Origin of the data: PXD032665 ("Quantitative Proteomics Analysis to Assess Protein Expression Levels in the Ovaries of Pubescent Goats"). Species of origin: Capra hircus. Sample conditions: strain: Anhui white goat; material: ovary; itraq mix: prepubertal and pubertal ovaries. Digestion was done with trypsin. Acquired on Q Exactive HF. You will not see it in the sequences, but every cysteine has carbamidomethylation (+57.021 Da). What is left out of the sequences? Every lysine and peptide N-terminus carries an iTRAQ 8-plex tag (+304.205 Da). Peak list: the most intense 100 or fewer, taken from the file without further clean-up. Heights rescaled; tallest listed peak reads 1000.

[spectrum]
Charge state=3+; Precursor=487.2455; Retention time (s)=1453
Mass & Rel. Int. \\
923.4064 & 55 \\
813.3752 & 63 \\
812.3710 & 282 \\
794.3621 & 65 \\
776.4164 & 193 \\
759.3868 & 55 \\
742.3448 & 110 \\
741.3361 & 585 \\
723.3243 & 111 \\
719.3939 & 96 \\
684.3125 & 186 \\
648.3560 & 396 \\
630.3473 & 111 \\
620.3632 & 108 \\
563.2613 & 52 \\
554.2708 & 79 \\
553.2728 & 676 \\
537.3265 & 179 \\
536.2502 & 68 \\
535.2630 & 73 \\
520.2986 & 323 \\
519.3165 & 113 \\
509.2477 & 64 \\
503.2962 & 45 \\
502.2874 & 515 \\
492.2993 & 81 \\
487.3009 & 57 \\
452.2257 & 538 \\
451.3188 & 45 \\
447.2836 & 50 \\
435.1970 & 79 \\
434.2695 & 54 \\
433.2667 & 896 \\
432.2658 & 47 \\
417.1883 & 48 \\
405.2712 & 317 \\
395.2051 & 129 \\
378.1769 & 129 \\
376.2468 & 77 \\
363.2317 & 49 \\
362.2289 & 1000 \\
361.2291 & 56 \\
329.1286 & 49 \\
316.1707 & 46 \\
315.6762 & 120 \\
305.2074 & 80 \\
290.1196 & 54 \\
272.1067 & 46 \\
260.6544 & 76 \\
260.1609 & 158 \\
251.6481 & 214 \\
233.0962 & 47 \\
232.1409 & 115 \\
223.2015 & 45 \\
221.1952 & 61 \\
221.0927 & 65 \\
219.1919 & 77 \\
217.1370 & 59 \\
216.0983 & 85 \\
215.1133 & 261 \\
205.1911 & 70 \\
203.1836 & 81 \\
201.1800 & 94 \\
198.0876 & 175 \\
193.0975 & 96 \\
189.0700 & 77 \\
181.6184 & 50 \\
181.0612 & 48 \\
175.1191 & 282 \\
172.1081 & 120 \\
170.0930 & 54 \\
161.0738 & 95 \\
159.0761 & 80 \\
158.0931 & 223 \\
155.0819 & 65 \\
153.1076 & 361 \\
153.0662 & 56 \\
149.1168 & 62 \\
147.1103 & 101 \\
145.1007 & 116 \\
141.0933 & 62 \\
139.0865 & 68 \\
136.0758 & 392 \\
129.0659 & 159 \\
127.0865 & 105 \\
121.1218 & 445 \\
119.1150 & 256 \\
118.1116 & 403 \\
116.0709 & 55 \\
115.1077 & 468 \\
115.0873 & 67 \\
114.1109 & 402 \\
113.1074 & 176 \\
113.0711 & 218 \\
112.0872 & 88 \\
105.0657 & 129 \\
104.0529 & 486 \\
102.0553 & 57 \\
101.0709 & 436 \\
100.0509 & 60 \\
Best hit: GASQAGMTGYGR [99%]
Modifications: only the fixed ones
Elemental formula: C53[13C]7H98N19[15N]O20S
Theoretical neutral mass: 1458.7192 Da
Mass error: -3.1 ppm
Matched intensity: 76%
Backbone bonds with an ion: 11 of 11
Observed mass: 1458.715 Da
Order not fixed by the main ion series: none
Fragment matches: 101.0709 (imm(Q)), 104.0529 (imm(M)), 112.0872 (imm(R-NH3)), 113.1074 (reporter), 114.1109 (reporter), 115.1077 (reporter), 118.1116 (reporter), 119.1150 (reporter), 121.1218 (reporter), 129.0659 (internal AG), 136.0758 (imm(Y)), 158.0931 (y1-NH3), 159.0761 (internal AS), 161.0738 (internal GM-CO), 175.1191 (y1), 189.0700 (internal GM), 193.0975 (internal GY-CO), 198.0876 (internal SQ-H2O), 215.1133 (y2-NH3), 216.0983 (internal SQ), 221.0927 (internal GY), 232.1409 (y2), 233.0962 (internal MT), 362.2289 (b1), 363.2317 (b1 iso1), 378.1769 (y3-NH3), 395.2051 (y3), 405.2712 (a2), 433.2667 (b2), 434.2695 (b2 iso1), 435.1970 (y4-NH3), 452.2257 (y4), 492.2993 (a3), 502.2874 (b3-H2O), 520.2986 (b3), 535.2630 (y5-H2O), 536.2502 (y5-NH3), 553.2728 (y5), 554.2708 (y5 iso1), 620.3632 (a4), 630.3473 (b4-H2O), 648.3560 (b4), 684.3125 (y6), 719.3939 (b5), 723.3243 (y7-H2O), 741.3361 (y7), 742.3448 (y7 iso1), 759.3868 (b6-NH3), 776.4164 (b6), 794.3621 (y8-H2O), 812.3710 (y8), 813.3752 (y8 iso1), 923.4064 (y9-NH3)